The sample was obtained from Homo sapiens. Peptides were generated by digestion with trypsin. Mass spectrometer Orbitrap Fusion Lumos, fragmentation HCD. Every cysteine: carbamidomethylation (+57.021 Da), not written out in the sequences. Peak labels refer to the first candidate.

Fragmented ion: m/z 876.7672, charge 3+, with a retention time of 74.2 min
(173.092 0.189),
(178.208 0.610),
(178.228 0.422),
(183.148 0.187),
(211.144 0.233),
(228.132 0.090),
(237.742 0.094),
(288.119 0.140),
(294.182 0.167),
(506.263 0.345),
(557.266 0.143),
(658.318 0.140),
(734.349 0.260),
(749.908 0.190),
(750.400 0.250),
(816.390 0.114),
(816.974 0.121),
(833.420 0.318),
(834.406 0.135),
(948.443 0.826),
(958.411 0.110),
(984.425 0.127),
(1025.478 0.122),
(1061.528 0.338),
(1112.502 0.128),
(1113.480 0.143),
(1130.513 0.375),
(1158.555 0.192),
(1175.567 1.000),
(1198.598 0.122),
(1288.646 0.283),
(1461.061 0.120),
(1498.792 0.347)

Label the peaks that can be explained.
y10 1175.567, y8 948.443, b10 1130.513, y13 1498.792, y4 506.263, y9 1061.528, y7 833.420, y11 1288.646, y6 734.349, internal PL 211.144, y10-NH3 1158.555, y13(2+) 749.908, b2 173.092, internal PL-CO 183.148, y2 294.182, internal K[GG]NAE 557.266, b10-NH3 1113.480, b3 288.119, b10-H2O 1112.502, b7 816.390

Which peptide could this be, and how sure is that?
TADNATK[GG]NAEPLINLDVNNPDFK
Chance of being right: 0.99
Competing matches: -

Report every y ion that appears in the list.
y2, y4, y6, y7, y8, y9, y10, y11 and y13.

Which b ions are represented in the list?
b2, b3, b7 and b10.